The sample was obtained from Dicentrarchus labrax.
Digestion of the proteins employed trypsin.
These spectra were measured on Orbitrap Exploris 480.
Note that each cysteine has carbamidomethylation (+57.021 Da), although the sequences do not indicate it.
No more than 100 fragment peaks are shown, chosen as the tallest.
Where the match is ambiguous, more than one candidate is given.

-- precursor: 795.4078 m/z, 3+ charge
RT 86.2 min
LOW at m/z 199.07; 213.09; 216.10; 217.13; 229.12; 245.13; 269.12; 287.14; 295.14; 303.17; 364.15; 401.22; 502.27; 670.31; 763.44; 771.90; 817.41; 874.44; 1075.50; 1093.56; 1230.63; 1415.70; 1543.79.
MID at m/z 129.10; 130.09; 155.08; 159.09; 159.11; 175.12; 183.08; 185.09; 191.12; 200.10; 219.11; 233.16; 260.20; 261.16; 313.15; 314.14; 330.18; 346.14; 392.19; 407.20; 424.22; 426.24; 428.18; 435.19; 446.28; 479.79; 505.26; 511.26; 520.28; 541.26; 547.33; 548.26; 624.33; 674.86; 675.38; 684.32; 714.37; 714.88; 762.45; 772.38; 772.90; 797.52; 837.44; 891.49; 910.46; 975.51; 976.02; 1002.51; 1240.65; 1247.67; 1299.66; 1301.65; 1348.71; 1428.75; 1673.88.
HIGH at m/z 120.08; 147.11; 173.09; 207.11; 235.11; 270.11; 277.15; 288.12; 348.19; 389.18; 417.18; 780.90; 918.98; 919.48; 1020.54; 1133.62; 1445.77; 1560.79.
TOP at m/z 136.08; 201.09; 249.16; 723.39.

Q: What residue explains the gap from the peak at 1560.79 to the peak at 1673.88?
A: gap=113.09; residue=leucine or isoleucine (L/I); residue mass=113.08

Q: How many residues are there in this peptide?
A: Residues: 20.

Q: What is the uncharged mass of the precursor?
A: 2383.202 Da = 3 × (m/z − 1.00728).

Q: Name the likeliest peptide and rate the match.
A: AQ(+0.98)SFIYIDPTNIEESKTWLK - good

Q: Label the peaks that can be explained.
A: 120.08 immonium F, 129.10 y1-H2O+, 130.09 y1-NH3+, 136.08 immonium Y, 147.11 y1+, 159.09 immonium W, 173.09 a2+, 183.08 b2-H2O+, 185.09 internal DP-CO, 201.09 b2+, 207.11 internal SF-CO, 213.09 internal DP, 216.10 internal TN, 229.12 internal ID, 233.16 internal FI-CO, 235.11 internal SF, 249.16 internal IY-CO, 260.20 y2+, 261.16 internal FI, 270.11 b3-H2O+, 277.15 internal IY, 288.12 b3+, 295.14 internal PTN-H2O, 313.15 internal PTN, 314.14 internal DPT, 330.18 internal SFI-H2O, 346.14 internal Q(+0.98)SF-H2O, 348.19 internal SFI, 364.15 internal Q(+0.98)SF, 401.22 internal TWL, 407.20 a4+, 417.18 b4-H2O+, 424.22 internal FIY, 426.24 internal PTNI, 428.18 internal DPTN, 435.19 b4+, 446.28 y3+, 511.26 internal SFIY, 547.33 y4+, 624.33 y10++, 674.86 y11++, 684.32 internal PTNIEE, 714.88 y12-NH3++, 723.39 y12++, 762.45 y6+, 771.90 y13-H2O++, 772.38 y13-NH3++, 780.90 y13++, 837.44 y14++, 891.49 y7+, 910.46 y15-NH3++, 918.98 y15++, 919.48 y15++ M+1, 975.51 y16++, 976.02 y16++ M+1, 1020.54 y8+, 1133.62 y9+, 1230.63 y10-NH3+, 1247.67 y10+, 1348.71 y11+, 1428.75 y12-NH3+, 1445.77 y12+, 1560.79 y13+, 1673.88 y14+

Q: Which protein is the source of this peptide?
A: Alpha-2-macroglobulin (LOC127362165, A0A8P4G730), residues 1062 to 1081 (other genes whose proteins hold it: 11).

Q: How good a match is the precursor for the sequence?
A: m/z (calc) = 795.4055; error = +2.9 ppm.

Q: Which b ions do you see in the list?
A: b2, b3 and b4.

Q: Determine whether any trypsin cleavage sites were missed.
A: 1; cleavage was missed after K16.